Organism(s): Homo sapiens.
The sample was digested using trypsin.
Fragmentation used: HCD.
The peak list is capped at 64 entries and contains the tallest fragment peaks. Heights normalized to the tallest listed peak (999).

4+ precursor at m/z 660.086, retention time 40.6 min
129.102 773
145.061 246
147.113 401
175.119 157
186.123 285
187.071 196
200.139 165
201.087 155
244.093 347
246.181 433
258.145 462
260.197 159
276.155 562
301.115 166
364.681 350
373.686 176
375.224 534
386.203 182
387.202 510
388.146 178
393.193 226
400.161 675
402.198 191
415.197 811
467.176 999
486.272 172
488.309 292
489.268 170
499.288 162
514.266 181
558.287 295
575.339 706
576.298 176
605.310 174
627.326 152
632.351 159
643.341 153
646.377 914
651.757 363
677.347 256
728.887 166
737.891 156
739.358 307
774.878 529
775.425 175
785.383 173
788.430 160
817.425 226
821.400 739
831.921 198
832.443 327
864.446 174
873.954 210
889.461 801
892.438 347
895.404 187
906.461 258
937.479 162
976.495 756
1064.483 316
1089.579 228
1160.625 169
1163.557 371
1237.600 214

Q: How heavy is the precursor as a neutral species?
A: By the relation M = (m/z − 1.00728) × 4, M is 2636.315 Da.

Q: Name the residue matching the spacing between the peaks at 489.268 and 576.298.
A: A difference of 87.030 is observed; it matches serine (S), residue mass 87.032.

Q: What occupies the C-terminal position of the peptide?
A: K (lysine).

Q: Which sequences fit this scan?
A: KATSTSTSGAGDVGKEALSGGEASLVEK (prob. 0.99)

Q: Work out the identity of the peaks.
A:
- y1, 147.113
- y2, 276.155
- y3, 375.224
- y4, 488.309
- y5, 575.339
- y6, 646.377
- y7, 775.425
- y8, 832.443
- y9, 889.461
- y10, 976.495
- y11, 1089.579
- y12, 1160.625
- y15++, 737.891
- y20++, 937.479
- b2, 200.139
- b5, 489.268
- b6, 576.298
- b7, 677.347
- b9, 821.400
- b10, 892.438
- b12, 1064.483
- b13, 1163.557
- b16++, 739.358
- b17++, 774.878
- y1-H2O, 129.102
- y2-H2O, 258.145
- y15-H2O++, 728.887
- y18-H2O++, 864.446
- b6-H2O, 558.287
- b8-H2O++, 373.686
- b9-H2O++, 402.198
- b27-NH3++, 1237.600
- int. SG, 145.061
- int. GK, 186.123
- int. GE, 187.071
- int. EA, 201.087
- int. AGD, 244.093
- int. GAGD, 301.115
- int. GKEA, 386.203

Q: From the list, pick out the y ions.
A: y1, y2, y3, y4, y5, y6, y7, y8, y9, y10, y11, y12, y15 and y20.

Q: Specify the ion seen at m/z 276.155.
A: The signal at m/z 276.155 corresponds to y2, namely the last 2 residues (EK), charge 1+.

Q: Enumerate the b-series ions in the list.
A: b2, b5, b6, b7, b9, b10, b12, b13, b16 and b17.